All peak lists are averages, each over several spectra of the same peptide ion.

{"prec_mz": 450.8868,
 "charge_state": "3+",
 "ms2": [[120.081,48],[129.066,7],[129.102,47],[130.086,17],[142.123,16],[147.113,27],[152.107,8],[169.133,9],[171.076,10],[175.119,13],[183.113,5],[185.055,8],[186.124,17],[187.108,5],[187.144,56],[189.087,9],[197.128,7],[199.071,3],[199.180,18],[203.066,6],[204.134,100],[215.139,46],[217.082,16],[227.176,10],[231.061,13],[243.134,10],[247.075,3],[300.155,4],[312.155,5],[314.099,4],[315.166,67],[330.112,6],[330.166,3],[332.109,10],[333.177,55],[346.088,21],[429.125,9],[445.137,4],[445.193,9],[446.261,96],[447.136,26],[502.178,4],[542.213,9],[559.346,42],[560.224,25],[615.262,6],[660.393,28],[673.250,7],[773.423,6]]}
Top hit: LTDDDMTIIEGK - 99%
Mods: none
Formula: C56H95N13O23S
Calculated mass: 1349.6384 Da
Intensity explained: 84%
Bond coverage: 10 of 11
From protein: UPF0337 protein YjbJ (yjbJ, P68206)
Peak labels:
m/z 147.113: y1
m/z 204.134: y2
m/z 333.177: y3
m/z 446.261: y4
m/z 559.346: y5
m/z 660.393: y6
m/z 215.139: b2
m/z 330.166: b3
m/z 445.193: b4
m/z 560.224: b5
m/z 129.102: y1-H2O
m/z 130.086: y1-NH3
m/z 186.124: y2-H2O
m/z 187.108: y2-NH3
m/z 315.166: y3-H2O
m/z 773.423: y7-H2O
m/z 197.128: b2-H2O
m/z 312.155: b3-H2O
m/z 542.213: b5-H2O
m/z 673.250: b6-H2O
m/z 187.144: a2
m/z 189.087: int TD-CO
m/z 199.071: int TD-H2O
m/z 199.180: int II-CO
m/z 203.066: int DD-CO
m/z 217.082: int TD
m/z 227.176: int II
m/z 231.061: int DD
m/z 243.134: int IE
m/z 247.075: int DM
m/z 300.155: int IEG
m/z 314.099: int TDD-H2O
m/z 332.109: int TDD
m/z 346.088: int DDD
m/z 447.136: int TDDD

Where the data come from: Sample organism: Escherichia coli. For these spectra the fragmentation method was HCD.